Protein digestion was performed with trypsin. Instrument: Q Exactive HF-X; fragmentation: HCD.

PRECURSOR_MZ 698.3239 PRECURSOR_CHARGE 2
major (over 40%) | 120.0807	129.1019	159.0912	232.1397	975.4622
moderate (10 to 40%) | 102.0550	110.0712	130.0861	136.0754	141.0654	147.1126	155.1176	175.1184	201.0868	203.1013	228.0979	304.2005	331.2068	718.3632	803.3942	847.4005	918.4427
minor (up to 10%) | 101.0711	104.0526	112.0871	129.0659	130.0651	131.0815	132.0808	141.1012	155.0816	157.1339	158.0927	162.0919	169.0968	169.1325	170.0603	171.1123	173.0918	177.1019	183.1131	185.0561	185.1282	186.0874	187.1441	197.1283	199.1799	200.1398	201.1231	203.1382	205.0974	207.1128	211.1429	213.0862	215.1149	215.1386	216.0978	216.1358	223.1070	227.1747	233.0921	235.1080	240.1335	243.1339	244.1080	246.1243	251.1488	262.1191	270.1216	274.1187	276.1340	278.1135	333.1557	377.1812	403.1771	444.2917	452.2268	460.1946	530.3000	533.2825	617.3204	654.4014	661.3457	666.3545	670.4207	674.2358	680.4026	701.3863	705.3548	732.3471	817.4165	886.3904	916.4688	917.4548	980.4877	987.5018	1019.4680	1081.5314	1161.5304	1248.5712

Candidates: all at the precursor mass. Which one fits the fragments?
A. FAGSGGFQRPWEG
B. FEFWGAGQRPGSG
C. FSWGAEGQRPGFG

Selected: C, FSWGAEGQRPGFG.

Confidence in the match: 0.99
Peaks accounted for:
| m/z | ion |
|---|---|
| 159.0912 | immonium W |
| 120.0807 | immonium F |
| 975.4622 | y10 |
| 718.3632 | y7 |
| 847.4005 | y8 |
| 918.4427 | y9 |
| 102.0550 | immonium E |
| 1161.5304 | y11 |
| 533.2825 | y5 |
| 377.1812 | y4 |
| 101.0711 | immonium Q |
| 207.1128 | a2 |
| 205.0974 | y2-H2O |
| 262.1191 | y3-H2O |
| 235.1080 | b2 |
| 403.1771 | b3-H2O |
| 1019.4680 | b9 |
| 460.1946 | b4-H2O |
| 223.1070 | y2 |
| 661.3457 | y6 |
| 1248.5712 | y12 |
| 112.0871 | immonium R-NH3 |